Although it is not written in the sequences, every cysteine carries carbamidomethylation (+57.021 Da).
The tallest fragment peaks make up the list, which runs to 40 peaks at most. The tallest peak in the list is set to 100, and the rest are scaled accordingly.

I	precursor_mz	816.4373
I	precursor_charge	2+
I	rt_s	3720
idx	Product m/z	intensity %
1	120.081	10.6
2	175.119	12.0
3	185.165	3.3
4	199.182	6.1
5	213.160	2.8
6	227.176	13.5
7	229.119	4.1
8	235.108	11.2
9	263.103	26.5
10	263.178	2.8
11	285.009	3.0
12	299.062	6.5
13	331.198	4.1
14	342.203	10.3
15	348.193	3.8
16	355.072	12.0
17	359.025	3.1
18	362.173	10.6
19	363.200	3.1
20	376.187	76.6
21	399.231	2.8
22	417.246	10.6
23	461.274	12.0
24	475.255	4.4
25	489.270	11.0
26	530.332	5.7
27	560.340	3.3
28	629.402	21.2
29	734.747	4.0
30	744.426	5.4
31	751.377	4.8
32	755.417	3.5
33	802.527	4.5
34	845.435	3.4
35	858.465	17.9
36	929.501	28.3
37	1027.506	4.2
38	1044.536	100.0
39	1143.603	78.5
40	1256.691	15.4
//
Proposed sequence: FDLLVDANDVILER (confidence 0.99)
Formula: C73H118N18O24
Share of listed intensity explained: 87%
Protein: Exosome complex component 10 (EXOSC10, Q01780)
Protein positions: 110-123
Precursor neutral mass: 1630.860 Da
Ion assignments: 175.12: y1 +R | 417.25: y3 +LE | 530.33: y4 +I | 629.40: y5 +V | 744.43: y6 +D | 858.47: y7 +N | 929.50: y8 +A | 1044.54: y9 +D | 1143.60: y10 +V | 1256.69: y11 +L | 263.10: b2 +FD | 376.19: b3 +L | 489.27: b4 +L | 399.23: y3-18 | 1027.51: y9-17 | 235.11: a2 | 348.19: a3 | 461.27: a4 | 185.17: internal-LV-28 | 199.18: internal-LL-28 | 213.16: internal-LV | 227.18: internal-LL | 229.12: internal-DL | 342.20: internal-DLL | 120.08: imm(F)

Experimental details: The sample derives from Homo sapiens. Enzyme: trypsin. Tandem mass spectra were obtained by HCD.